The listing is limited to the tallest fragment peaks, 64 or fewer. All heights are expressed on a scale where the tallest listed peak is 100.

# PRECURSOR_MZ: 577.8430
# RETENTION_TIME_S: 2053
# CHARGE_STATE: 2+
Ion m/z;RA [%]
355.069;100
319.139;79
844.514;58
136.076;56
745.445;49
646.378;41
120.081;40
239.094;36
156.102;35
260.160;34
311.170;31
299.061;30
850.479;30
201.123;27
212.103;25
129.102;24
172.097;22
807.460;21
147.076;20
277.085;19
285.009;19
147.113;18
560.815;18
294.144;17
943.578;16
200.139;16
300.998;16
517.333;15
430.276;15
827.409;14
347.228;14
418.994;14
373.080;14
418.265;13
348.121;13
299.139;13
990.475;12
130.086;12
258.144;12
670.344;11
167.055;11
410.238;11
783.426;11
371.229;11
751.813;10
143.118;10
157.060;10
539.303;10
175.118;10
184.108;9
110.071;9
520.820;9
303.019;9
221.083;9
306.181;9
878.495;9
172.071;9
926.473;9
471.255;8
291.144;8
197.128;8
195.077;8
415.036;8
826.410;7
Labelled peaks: y1 +K (147.113) | y2 +K(+72.02) (347.228) | y3 +A (418.265) | y4 +V (517.333) | y5 +E (646.378) | y6 +V (745.445) | y7 +V (844.514) | y8 +V (943.578) | y9++ +P (520.820) | b2 +NP (212.103) | b3 +V (311.170) | b4 +V (410.238) | y1-H2O (129.102) | y1-NH3 (130.086) | b2-NH3 (195.077) | b3-NH3 (294.144) | a2 (184.108) | VAK(+72.02) internal (371.229)
Peptide call: NPVVVEVAK(+72.02)K (prob. 0.90)
Modified residues: lactylation on K9
Calculated mass: 1153.6707 Da
Precursor mass error: +0.7 ppm
Explained intensity: 30%
Bond coverage: 9 of 9
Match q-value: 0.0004
Observed mass: 1153.671 Da

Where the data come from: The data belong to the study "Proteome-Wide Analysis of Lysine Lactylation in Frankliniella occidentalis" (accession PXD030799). Taxonomy: Frankliniella sp. BIOUG14947-G11. Sample details: material: whole insect; extract: anti-lactyllysine immunoaffinity enrichment. Digestion protease: trypsin. The mass spectrometer used was Q Exactive HF, with HCD as the fragmentation method.